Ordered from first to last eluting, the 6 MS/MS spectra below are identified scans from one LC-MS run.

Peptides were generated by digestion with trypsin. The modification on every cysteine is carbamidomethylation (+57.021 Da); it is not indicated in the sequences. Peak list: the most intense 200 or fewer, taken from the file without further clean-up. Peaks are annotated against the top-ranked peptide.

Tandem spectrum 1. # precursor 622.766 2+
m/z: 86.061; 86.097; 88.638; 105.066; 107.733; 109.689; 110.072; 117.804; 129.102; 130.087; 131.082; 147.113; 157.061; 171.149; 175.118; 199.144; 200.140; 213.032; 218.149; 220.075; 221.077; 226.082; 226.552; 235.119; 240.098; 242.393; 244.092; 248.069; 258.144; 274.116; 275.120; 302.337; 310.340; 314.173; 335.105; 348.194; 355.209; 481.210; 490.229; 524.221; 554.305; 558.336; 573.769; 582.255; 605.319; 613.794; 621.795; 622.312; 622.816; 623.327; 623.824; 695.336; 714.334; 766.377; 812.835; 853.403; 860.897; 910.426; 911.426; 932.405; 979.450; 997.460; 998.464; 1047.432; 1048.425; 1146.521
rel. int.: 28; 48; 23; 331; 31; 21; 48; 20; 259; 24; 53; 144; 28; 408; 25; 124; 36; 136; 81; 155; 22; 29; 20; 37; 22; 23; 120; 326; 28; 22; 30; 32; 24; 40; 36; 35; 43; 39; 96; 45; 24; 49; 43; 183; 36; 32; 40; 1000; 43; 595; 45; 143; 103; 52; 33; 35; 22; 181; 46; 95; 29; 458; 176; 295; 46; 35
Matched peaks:
147.113  y1 +K
481.210  y4 +CSS
582.255  y5 +T
695.336  y6 +I
766.377  y7 +A
853.403  y8 +S
910.426  y9 +G
997.460  y10 +S
248.069  b2 +SC
335.105  b3 +S
129.102  y1-H2O
130.087  y1-NH3
979.450  y10-H2O
490.229  y10-H2O++
220.075  a2
86.097  imm L/I
221.077  a2 iso1
911.426  y9 iso1
998.464  y10 iso1
Top hit: SCSGSAITCSSK [confident]
Intensity explained: 35%
Source protein: Phospholipase A2 (PLA2G1B, P04054)
Species: Homo sapiens

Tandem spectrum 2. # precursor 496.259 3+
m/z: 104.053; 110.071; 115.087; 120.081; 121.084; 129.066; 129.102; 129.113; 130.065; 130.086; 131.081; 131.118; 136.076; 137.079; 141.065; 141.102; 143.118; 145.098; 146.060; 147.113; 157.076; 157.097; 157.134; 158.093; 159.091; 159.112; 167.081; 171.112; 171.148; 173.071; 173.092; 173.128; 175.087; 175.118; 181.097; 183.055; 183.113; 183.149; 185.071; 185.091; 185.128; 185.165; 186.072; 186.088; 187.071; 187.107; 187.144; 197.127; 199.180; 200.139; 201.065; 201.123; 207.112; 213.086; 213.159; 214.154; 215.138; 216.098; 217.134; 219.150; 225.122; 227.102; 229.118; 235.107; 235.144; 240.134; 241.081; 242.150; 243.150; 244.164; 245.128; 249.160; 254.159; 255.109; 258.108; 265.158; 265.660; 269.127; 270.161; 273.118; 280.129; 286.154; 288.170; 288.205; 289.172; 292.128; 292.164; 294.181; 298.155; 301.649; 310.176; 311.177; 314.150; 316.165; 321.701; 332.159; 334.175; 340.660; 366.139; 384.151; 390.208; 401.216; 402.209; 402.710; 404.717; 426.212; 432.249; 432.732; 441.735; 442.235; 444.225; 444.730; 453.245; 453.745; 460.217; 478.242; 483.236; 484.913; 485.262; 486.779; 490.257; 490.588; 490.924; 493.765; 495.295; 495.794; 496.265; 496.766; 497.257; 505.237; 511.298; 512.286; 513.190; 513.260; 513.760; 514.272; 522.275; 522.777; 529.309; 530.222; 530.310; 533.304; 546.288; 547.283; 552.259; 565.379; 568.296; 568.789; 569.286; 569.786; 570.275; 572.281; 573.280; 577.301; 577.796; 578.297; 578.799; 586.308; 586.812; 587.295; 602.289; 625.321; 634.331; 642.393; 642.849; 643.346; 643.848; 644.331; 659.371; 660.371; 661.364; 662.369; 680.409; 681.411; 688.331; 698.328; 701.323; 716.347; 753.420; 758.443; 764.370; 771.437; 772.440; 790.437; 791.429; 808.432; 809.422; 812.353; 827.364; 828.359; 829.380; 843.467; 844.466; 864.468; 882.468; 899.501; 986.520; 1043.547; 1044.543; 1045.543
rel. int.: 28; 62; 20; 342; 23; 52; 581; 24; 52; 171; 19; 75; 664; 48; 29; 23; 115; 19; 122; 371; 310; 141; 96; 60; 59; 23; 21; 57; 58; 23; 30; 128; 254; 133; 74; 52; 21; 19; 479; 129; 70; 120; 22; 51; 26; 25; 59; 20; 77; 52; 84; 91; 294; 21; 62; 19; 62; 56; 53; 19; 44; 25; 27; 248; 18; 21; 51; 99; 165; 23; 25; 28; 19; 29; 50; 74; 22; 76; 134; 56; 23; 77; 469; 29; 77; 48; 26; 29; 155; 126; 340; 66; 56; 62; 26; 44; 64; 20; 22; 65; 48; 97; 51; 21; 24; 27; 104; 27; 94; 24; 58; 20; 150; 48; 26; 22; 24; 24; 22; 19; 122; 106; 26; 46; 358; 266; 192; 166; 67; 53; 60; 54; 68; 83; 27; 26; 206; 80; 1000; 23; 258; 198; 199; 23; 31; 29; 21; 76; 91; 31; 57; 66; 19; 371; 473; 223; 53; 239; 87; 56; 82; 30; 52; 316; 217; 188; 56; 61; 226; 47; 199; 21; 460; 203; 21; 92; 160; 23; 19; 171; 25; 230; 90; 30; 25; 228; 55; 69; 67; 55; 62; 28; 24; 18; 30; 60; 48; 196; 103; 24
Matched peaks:
147.113  y1 +K
529.309  y4 +PRE
265.158  y4++
642.393  y5 +L
321.701  y5++
771.437  y6 +E
899.501  y7 +Q
986.520  y8 +S
493.765  y8++
1043.547  y9 +G
522.275  y9++
586.308  y10++ +Q
642.849  y11++ +L
316.165  b2 +W[+15.9949]L
444.225  b3 +Q
129.102  y1-H2O
130.086  y1-NH3
511.298  y4-H2O
512.286  y4-NH3
753.420  y6-H2O
882.468  y7-NH3
441.735  y7-NH3++
577.301  y10-H2O++
577.796  y10-NH3++
634.331  y11-NH3++
298.155  b2-H2O
426.212  b3-H2O
483.236  b4-H2O
698.328  b6-H2O
827.364  b7-H2O
175.087  a1
288.170  a2
490.257  precursor-H2O+++
255.109  QGS-H2O internal
273.118  QGS internal
129.113  imm R
159.091  imm W
265.660  y4++ iso1
289.172  a2 iso1
442.235  y7-NH3++ iso1
490.588  precursor-H2O+++ iso1
490.924  precursor-H2O+++ iso2
522.777  y9++ iso1
530.310  y4 iso1
578.297  y10-NH3++ iso1
578.799  y10-NH3++ iso2
586.812  y10++ iso1
643.346  y11++ iso1
643.848  y11++ iso2
772.440  y6 iso1
1044.543  y9 iso1
1045.543  y9 iso2
Top hit: W[+15.9949]LQGSQELPREK [fairly confident]
Intensity explained: 39%

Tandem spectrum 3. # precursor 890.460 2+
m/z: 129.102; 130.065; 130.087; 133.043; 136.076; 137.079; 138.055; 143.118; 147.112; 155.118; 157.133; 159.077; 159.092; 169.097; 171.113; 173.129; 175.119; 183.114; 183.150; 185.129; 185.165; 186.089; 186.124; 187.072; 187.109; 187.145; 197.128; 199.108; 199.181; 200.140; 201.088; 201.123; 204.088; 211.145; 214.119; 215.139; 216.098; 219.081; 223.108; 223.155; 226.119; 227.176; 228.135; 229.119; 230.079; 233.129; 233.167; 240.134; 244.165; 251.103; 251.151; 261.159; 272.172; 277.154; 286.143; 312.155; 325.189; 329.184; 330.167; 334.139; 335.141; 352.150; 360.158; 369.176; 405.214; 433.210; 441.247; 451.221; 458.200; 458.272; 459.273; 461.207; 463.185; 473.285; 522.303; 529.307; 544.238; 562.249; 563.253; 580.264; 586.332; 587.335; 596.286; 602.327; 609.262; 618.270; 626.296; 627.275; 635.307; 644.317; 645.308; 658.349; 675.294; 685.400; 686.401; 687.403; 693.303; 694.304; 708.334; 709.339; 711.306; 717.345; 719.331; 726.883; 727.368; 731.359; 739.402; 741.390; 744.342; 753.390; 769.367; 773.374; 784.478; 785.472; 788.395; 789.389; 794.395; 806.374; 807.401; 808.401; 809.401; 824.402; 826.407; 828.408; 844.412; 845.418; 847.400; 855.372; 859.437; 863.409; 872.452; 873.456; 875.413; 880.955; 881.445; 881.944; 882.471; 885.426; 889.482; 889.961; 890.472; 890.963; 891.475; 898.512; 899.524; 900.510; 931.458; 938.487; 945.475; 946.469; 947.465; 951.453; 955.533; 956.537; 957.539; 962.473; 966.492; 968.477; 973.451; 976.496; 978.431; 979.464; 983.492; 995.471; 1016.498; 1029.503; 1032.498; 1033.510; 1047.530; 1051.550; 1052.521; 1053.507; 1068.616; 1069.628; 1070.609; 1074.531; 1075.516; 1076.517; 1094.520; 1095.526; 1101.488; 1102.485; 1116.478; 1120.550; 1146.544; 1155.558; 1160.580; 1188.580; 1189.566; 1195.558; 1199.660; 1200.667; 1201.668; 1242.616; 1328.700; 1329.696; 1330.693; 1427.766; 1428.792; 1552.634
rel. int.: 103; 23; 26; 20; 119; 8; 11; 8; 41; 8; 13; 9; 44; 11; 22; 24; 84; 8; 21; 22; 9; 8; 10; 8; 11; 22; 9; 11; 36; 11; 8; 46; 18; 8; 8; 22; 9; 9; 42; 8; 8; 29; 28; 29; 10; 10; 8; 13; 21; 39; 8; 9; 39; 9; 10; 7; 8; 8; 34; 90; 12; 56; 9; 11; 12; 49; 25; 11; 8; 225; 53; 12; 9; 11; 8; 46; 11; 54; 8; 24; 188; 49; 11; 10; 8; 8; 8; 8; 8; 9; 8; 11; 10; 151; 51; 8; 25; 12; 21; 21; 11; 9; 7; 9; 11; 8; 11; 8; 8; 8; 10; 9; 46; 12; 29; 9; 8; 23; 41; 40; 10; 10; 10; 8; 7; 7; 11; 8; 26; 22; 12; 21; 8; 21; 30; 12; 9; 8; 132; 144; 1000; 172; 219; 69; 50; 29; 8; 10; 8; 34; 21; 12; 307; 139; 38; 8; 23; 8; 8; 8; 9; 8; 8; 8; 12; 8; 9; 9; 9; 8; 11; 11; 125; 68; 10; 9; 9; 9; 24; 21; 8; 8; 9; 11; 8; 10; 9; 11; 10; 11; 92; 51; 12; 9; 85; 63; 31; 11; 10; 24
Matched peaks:
175.119  y1 +R
458.272  y4 +PSV
529.307  y5 +A
586.332  y6 +G
685.400  y7 +V
898.512  y9 +NV
955.533  y10 +G
1068.616  y11 +L
1199.660  y12 +M
1328.700  y13 +E
1427.766  y14 +V
251.103  b2 +SY
352.150  b3 +T
451.221  b4 +V
580.264  b5 +E
711.306  b6 +M
1094.520  b10
441.247  y4-NH3
334.139  b3-H2O
433.210  b4-H2O
562.249  b5-H2O
806.374  b7-H2O
978.431  b9-NH3
1076.517  b10-H2O
223.108  a2
880.955  precursor-H2O++
881.445  precursor-NH3++
889.961  precursor++
143.118  LG-CO internal
169.097  AP internal
171.113  LG internal
173.129  TV-CO internal
183.114  TV-H2O internal
186.124  NV-CO internal
187.109  SV internal
201.123  TV internal
214.119  NV internal
226.119  GAP internal
228.135  VGA internal
229.119  VE internal
312.155  TVE-H2O internal
325.189  VGAP internal
330.167  TVE internal
360.158  VEM internal
461.207  TVEM internal
136.076  imm Y
137.079  imm Y iso1
335.141  b3-H2O iso1
459.273  y4 iso1
563.253  b5-H2O iso1
587.335  y6 iso1
686.401  y7 iso1
687.403  y7 iso2
881.944  precursor-NH3++ iso1
899.524  y9 iso1
956.537  y10 iso1
957.539  y10 iso2
1069.628  y11 iso1
1095.526  b10 iso1
1200.667  y12 iso1
1201.668  y12 iso2
1329.696  y13 iso1
1330.693  y13 iso2
Top hit: SYTVEMLGNVVGAPSVR at M+1 [confident]
Intensity explained: 48%

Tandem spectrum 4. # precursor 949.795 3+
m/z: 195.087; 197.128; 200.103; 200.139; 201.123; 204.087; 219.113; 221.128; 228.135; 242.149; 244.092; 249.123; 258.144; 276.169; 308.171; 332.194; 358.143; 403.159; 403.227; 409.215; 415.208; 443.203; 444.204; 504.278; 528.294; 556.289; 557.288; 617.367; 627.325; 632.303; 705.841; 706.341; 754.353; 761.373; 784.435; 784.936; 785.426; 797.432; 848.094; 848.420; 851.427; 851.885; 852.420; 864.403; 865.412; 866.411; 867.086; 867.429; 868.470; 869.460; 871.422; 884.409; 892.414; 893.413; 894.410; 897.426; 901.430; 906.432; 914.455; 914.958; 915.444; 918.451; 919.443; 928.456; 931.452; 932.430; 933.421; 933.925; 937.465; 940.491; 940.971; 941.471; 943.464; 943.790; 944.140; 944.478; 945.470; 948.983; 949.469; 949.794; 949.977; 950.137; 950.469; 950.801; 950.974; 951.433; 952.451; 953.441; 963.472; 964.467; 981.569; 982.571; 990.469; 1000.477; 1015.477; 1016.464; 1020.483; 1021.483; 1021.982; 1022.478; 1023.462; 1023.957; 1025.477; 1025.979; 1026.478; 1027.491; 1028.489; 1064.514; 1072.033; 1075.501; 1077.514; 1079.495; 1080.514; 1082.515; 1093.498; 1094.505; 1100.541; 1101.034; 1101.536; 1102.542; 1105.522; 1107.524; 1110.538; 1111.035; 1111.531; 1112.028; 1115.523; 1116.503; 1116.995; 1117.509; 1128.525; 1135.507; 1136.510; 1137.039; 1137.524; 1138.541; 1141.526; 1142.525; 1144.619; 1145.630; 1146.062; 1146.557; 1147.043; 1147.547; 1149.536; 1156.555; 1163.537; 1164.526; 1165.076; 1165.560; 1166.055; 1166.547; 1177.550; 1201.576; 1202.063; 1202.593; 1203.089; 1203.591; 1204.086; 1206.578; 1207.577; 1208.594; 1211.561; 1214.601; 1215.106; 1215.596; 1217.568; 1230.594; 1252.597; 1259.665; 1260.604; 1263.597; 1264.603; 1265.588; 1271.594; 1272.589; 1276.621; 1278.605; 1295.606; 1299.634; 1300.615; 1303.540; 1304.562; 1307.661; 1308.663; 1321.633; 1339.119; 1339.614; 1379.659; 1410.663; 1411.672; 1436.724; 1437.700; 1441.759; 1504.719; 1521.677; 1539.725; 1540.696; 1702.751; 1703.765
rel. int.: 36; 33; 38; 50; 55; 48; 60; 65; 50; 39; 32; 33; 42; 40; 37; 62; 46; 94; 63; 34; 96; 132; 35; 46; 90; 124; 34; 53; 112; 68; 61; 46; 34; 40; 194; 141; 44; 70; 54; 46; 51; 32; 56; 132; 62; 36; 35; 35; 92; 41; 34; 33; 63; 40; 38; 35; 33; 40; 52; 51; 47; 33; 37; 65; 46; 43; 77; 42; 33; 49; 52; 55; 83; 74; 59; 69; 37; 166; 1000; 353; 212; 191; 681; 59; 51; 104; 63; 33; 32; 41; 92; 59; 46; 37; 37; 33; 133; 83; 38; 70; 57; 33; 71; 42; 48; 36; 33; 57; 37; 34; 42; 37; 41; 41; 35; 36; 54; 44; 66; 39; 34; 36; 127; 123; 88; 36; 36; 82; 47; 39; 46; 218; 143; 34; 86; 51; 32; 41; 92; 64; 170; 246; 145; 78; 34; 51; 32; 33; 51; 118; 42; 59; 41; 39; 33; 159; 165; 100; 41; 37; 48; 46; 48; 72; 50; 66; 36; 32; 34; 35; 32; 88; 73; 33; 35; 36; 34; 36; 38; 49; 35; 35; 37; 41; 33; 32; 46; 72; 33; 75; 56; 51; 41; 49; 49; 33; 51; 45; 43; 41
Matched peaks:
332.194  y3 +GQK
403.227  y4 +A
504.278  y5 +T
617.367  y6 +L
892.414  y8 +CD
1020.483  y10 +AG
1135.507  y11 +D
1263.597  y12 +K
632.303  y12++
1410.663  y13 +F
705.841  y13++
1539.725  y14 +E
1702.751  y15 +Y
851.885  y15++
933.421  y16++ +Y
1025.477  y18++ +AL
1110.538  y20++ +GL
1146.062  y21++ +A
1202.593  y22++ +L
1299.634  y24++ +GH
249.123  b2 +FT
443.203  b4 +GH
556.289  b5 +L
627.325  b6 +A
797.432  b8 +GL
868.470  b9 +A
981.569  b10 +L
1144.619  b11 +Y
1307.661  b12 +Y
1436.724  b13 +E
1115.523  b20++
258.144  y2-NH3
932.430  y9-NH3
1521.677  y14-H2O
1016.464  y18-H2O++
1101.536  y20-H2O++
1137.039  y21-H2O++
940.971  b17-NH3++
1163.537  b21-NH3++
221.128  a2
415.208  a4
528.294  a5
943.464  precursor-H2O+++
949.469  precursor+++
195.087  GH internal
242.149  LAG internal
244.092  DAG internal
276.169  FK internal
308.171  GHL internal
444.204  b4 iso1
557.288  b5 iso1
706.341  y13++ iso1
893.413  y8 iso1
894.410  y8 iso2
933.925  y16++ iso1
941.471  b17-NH3++ iso1
982.571  b10 iso1
1021.483  y10 iso1
1022.478  y10 iso2
1025.979  y18++ iso1
1026.478  y18++ iso2
1111.035  y20++ iso1
1111.531  y20++ iso2
1112.028  y20++ iso3
1136.510  y11 iso1
1145.630  b11 iso1
1146.557  y21++ iso1
1203.089  y22++ iso1
1203.591  y22++ iso2
1204.086  y22++ iso3
1264.603  y12 iso1
1308.663  b12 iso1
1411.672  y13 iso1
1703.765  y15 iso1
Top hit: FTGHLAGLALYYEFKDAGCDLTAGQK at M+1 [confident]
Intensity explained: 45%

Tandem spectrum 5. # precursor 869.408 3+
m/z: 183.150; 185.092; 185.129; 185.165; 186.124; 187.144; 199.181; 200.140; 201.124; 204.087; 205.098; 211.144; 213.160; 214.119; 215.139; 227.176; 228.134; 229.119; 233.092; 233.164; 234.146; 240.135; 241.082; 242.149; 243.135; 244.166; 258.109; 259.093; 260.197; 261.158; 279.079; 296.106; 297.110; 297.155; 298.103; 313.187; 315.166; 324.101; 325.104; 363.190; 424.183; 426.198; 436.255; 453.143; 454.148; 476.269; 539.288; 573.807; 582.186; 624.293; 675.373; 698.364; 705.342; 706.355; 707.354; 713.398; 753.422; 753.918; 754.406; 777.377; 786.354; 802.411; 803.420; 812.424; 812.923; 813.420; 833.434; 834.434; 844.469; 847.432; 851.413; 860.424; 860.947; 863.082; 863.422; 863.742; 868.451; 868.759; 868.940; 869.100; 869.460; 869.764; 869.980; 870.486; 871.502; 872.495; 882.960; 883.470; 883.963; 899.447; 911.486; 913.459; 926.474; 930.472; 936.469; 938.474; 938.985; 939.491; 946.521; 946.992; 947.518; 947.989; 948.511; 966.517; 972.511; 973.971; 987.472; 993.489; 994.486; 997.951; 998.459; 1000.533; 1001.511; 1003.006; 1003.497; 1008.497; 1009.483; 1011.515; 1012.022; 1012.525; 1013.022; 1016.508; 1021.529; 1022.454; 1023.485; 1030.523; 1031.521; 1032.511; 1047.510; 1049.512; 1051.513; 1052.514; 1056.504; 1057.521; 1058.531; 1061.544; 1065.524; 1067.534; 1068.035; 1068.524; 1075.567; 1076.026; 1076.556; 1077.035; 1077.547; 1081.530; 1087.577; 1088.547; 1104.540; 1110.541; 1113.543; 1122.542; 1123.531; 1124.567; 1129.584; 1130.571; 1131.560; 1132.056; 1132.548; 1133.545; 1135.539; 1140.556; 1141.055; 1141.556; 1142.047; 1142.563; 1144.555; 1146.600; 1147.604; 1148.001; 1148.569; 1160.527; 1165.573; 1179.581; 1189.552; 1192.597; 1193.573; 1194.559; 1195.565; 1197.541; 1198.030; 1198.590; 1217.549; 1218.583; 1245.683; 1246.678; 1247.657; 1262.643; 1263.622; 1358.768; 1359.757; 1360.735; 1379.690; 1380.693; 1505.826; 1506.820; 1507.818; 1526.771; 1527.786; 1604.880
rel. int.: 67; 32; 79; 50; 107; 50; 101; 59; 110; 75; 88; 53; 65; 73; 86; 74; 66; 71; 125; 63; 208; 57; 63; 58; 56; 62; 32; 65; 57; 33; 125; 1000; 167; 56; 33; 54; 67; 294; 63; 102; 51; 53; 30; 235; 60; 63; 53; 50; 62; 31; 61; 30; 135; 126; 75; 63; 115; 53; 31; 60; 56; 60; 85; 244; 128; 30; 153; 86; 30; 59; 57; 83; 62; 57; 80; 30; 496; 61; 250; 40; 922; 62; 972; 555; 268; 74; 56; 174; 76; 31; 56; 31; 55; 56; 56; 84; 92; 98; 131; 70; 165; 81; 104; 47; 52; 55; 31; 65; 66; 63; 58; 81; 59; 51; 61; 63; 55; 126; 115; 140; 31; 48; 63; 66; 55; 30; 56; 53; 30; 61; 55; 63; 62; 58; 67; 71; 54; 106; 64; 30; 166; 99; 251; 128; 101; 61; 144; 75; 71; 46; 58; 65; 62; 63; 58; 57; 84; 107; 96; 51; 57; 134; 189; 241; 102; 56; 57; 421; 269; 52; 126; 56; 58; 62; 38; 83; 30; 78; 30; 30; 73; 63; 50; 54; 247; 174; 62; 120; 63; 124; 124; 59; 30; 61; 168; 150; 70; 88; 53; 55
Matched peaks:
234.146  y2 +SK
363.190  y3 +E
476.269  y4 +I
705.342  y6 +ND
833.434  y7 +K
946.521  y8 +L
1075.567  y9 +E
1146.600  y10 +A
573.807  y10++
1245.683  y11 +V
1358.768  y12 +L
1505.826  y13 +F
753.422  y13++
1604.880  y14 +V
882.960  y15++ +C
946.992  y16++ +Q
1011.515  y17++ +E
1076.026  y18++ +E
1140.556  y19++ +E
324.101  b2 +CY
453.143  b3 +E
582.186  b4 +E
1058.531  y9-NH3
1129.584  y10-NH3
938.474  y16-NH3++
1003.006  y17-NH3++
1067.534  y18-NH3++
1131.560  y19-H2O++
997.951  b16-H2O++
296.106  a2
185.165  LV-CO internal
201.124  DI-CO internal
213.160  LV internal
215.139  EL-CO internal
229.119  DI internal
233.164  FL-CO internal
241.082  EE-H2O internal
243.135  EL internal
258.109  EQ internal
259.093  EE internal
261.158  FL internal
297.110  a2 iso1
325.104  b2 iso1
454.148  b3 iso1
753.918  y13++ iso1
834.434  y7 iso1
947.518  y8 iso1
998.459  b16-H2O++ iso1
1012.022  y17++ iso1
1012.525  y17++ iso2
1013.022  y17++ iso3
1068.035  y18-NH3++ iso1
1132.056  y19-H2O++ iso1
1132.548  y19-H2O++ iso2
1141.055  y19++ iso1
1141.556  y19++ iso2
1142.047  y19++ iso3
1147.604  y10 iso1
1246.678  y11 iso1
1506.820  y13 iso1
1507.818  y13 iso2
Top hit: CYEEEQCVFLVAELKNDIESK at M+3 [confident]
Intensity explained: 39%
Source protein: Ly6/PLAUR domain-containing protein 8 (LYPD8, Q6UX82)
Species: Homo sapiens

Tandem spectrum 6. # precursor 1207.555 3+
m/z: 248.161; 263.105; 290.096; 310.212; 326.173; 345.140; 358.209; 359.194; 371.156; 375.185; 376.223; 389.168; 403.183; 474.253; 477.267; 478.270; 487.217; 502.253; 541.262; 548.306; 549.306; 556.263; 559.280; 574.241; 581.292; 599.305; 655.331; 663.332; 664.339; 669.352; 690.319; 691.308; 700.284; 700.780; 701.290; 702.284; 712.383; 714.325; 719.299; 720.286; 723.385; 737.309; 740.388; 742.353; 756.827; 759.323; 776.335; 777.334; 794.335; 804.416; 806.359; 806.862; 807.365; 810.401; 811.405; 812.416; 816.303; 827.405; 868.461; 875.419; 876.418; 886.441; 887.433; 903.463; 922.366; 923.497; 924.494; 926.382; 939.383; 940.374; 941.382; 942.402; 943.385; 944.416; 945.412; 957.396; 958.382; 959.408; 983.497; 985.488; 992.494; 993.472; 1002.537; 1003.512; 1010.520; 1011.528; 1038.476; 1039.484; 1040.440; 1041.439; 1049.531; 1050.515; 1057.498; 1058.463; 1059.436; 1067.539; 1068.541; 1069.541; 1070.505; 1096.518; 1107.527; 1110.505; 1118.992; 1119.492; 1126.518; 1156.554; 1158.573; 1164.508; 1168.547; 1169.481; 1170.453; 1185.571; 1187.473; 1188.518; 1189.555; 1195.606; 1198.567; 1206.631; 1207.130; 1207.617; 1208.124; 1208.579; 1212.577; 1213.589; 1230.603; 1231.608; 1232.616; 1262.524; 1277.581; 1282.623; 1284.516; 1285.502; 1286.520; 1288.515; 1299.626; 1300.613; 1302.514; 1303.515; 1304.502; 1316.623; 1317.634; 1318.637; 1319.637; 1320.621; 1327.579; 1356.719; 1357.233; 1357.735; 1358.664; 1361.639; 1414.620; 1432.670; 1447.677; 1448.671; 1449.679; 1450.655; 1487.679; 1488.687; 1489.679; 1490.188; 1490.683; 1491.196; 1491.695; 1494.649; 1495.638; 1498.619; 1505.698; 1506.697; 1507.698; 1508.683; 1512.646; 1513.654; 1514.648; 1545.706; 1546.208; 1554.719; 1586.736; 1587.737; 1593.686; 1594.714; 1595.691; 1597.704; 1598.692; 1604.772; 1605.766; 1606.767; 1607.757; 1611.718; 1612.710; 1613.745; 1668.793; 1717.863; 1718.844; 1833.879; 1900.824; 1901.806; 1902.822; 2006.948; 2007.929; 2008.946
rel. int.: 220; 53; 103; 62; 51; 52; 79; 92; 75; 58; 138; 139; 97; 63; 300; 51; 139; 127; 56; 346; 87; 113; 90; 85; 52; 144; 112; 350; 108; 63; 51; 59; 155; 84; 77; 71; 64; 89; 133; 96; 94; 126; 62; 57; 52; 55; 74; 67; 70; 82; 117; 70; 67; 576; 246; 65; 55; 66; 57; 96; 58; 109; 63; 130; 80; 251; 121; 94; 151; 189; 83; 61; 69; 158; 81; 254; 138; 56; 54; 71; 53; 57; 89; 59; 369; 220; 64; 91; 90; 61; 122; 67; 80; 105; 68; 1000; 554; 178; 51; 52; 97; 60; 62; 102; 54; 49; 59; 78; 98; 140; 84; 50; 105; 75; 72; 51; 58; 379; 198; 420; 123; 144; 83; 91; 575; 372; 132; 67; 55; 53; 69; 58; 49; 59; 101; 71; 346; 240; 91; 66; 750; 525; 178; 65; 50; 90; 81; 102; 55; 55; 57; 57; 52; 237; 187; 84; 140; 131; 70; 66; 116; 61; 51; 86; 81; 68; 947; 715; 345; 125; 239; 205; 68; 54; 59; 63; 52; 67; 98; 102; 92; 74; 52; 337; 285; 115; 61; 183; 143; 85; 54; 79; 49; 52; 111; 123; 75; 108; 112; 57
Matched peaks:
248.161  y2 +TK
376.223  y3 +Q
477.267  y4 +T
548.306  y5 +A
663.332  y6 +D
810.401  y7 +F
923.497  y8 +L
1010.520  y9 +S
1067.539  y10 +G
1230.603  y11 +Y
1317.634  y12 +S
1448.671  y13 +M
1505.698  y14 +G
1604.772  y15 +V
1717.863  y16 +I
2006.948  y19 +SSD
1158.573  y22++ +PIV
487.217  b5
574.241  b6 +S
737.309  b7 +Y
794.335  b8 +G
957.396  b9 +Y
1058.463  b10 +T
1187.473  b11 +E
1302.514  b12 +D
1512.646  b14 +PI
1611.718  b15 +V
1900.824  b18 +SSD
358.209  y3-H2O
359.194  y3-NH3
992.494  y9-H2O
1049.531  y10-H2O
1050.515  y10-NH3
1212.577  y11-H2O
1213.589  y11-NH3
1299.626  y12-H2O
1300.613  y12-NH3
1487.679  y14-H2O
1586.736  y15-H2O
1587.737  y15-NH3
1432.670  y27-NH3++
719.299  b7-H2O
720.286  b7-NH3
776.335  b8-H2O
939.383  b9-H2O
940.374  b9-NH3
1040.440  b10-H2O
1169.481  b11-H2O
1170.453  b11-NH3
1284.516  b12-H2O
1285.502  b12-NH3
1494.649  b14-H2O
1593.686  b15-H2O
1594.714  b15-NH3
263.105  FD internal
290.096  SSD internal
310.212  PIV internal
326.173  DPI internal
345.140  TNE internal
389.168  VSSD internal
403.183  SSDI internal
599.305  PIVSSD internal
478.270  y4 iso1
549.306  y5 iso1
664.339  y6 iso1
777.334  b8-H2O iso1
811.405  y7 iso1
924.494  y8 iso1
941.382  b9-NH3 iso1
1011.528  y9 iso1
1041.439  b10-H2O iso1
1068.541  y10 iso1
1069.541  y10 iso2
1231.608  y11 iso1
1232.616  y11 iso2
1303.515  b12 iso1
1318.637  y12 iso1
1319.637  y12 iso2
1449.679  y13 iso1
1488.687  y14-H2O iso1
1489.679  y14-H2O iso2
1490.683  y14-H2O iso3
1506.697  y14 iso1
1507.698  y14 iso2
1513.654  b14 iso1
1514.648  b14 iso2
1605.766  y15 iso1
1606.767  y15 iso2
1607.757  y15 iso3
1612.710  b15 iso1
Top hit: AATNESYGYTEDPIVSSDIVGMSYGSLFDATQTK at M+3 [confident]
Intensity explained: 66%